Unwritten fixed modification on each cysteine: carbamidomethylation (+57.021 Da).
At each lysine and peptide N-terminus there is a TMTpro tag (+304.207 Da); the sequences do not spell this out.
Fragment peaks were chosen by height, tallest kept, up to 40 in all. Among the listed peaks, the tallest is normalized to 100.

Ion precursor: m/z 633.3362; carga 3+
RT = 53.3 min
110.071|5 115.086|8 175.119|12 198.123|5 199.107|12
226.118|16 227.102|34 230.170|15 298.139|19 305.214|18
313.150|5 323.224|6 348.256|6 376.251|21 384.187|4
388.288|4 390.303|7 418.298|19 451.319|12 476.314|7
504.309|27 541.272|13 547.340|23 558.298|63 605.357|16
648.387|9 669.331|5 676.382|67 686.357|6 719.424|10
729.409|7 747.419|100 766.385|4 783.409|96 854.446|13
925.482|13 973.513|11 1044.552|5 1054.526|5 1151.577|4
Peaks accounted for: 175.119: y1, 558.298: y5, 686.357: y6, 783.409: y7, 854.446: y8, 925.482: y9, 1054.526: y10, 1151.577: y11, 418.298: b1, 547.340: b2, 676.382: b3, 747.419: b4, 973.513: b6, 1044.552: b7, 541.272: y5-NH3, 669.331: y6-NH3, 766.385: y7-NH3, 729.409: b4-H2O, 390.303: a1, 648.387: a3, 719.424: a4, 198.123: int. PQ-CO, 199.107: int. PE-CO, 226.118: int. PQ, 227.102: int. PE, 298.139: int. EAP, 313.150: int. QPS, 384.187: int. PSQA, 305.214: whole tag
Ranking: {"IEEAPEAAPQPSQAR": 0.99}
Formula: C75[13C]7H133N21[15N]2O28
Precursor mass error: +0.1 ppm
Share of listed intensity explained: 82%
Cleavages seen: 11 of 14
Taxon: Mus musculus
Residues the ladder does not order: P11-A14

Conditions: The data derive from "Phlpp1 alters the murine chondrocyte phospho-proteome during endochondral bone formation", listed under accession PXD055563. The sample derives from Mus musculus. The sample: material: chondrocytes; extract: total protein (unenriched); fraction: 10. Proteolysis was carried out with trypsin. Measured on Orbitrap Fusion Lumos.